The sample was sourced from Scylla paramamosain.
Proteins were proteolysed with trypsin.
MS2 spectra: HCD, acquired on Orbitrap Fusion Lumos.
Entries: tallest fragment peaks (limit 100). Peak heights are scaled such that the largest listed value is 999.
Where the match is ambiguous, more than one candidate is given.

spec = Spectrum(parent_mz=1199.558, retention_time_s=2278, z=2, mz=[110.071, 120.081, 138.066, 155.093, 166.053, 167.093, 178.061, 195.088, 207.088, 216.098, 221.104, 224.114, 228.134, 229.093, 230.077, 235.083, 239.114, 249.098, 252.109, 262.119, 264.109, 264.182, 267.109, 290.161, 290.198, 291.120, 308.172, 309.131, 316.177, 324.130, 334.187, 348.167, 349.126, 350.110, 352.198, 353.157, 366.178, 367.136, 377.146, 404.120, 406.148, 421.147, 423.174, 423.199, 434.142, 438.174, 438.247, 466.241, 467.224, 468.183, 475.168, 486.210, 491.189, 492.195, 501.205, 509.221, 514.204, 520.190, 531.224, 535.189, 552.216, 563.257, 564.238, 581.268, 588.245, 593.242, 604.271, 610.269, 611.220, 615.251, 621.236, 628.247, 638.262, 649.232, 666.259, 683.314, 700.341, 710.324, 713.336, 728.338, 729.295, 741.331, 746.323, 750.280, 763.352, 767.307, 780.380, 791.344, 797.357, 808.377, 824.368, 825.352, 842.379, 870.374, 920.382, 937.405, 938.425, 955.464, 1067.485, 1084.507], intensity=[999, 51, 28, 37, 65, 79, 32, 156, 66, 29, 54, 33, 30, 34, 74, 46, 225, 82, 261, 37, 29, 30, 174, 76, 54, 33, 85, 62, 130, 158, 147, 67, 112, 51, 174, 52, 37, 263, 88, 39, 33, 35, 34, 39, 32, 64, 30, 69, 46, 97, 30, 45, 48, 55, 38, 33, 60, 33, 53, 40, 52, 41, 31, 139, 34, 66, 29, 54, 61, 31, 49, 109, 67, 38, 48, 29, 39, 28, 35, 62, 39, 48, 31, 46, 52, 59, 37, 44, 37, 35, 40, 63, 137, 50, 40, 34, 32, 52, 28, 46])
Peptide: LTHNDFNIEIGITNNNGHEVM[Oxidation], firm
Termini: one end was not made by the enzyme | Stretches of unproven order: L1-H3, I10-N16, H18-V20
Assigned peaks: 166.053 = y1 | 531.224 = y4 | 588.245 = y5 | 352.198 = b3 | 466.241 = b4 | 581.268 = b5 | 728.338 = b6 | 842.379 = b7 | 955.464 = b8 | 1084.507 = b9 | 467.224 = y4-CH4SO | 334.187 = b3-H2O | 563.257 = b5-H2O | 564.238 = b5-NH3 | 710.324 = b6-H2O | 824.368 = b7-H2O | 825.352 = b7-NH3 | 438.247 = a4 | 700.341 = a6 | 309.131 = internal-NGH | 324.130 = internal-GHE | 348.167 = internal-HEV-H2O | 353.157 = internal-THN | 366.178 = internal-HEV | 367.136 = internal-HND | 377.146 = internal-NDF | 423.174 = internal-NNGH | 423.199 = internal-GHEV | 438.174 = internal-NGHE | 468.183 = internal-THND | 491.189 = internal-NDFN | 514.204 = internal-HNDF | 110.071 = H immonium | 120.081 = F immonium